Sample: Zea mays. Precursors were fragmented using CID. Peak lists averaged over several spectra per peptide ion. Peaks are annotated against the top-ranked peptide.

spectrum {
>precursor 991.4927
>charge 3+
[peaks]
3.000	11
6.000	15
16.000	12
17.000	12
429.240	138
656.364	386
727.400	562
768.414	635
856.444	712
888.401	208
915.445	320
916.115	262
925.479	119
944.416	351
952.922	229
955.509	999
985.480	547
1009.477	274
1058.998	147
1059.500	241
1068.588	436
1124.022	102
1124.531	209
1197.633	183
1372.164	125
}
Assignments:
429.240,y4
656.364,y6 +NI
727.400,y7 +A
856.444,y8 +E
955.509,y9 +V
1068.588,y10 +I
1197.633,y11 +E
768.414,y14(2+) +PQL
1372.164,y25(2+)
888.401,b16(2+)
952.922,b17(2+) +E
1058.998,b19(2+) +IV
944.416,b17-NH3(2+)
985.480,p-H2O(3+)
1059.500,b19(2+) isotope
What it could be:
#1 QTPESFEHPAPSEPQLEIVEANINAPK (prob. 90%)
Modified residues: none
Molecular formula: C131H202N34O45
Monoisotopic mass: 2971.4563 Da
Intensity explained: 82%
Bonds covered: 9 of 26
Stretches of unproven order: Q1-T2, P3-E13, P14-L16, N22-I23, N24-K27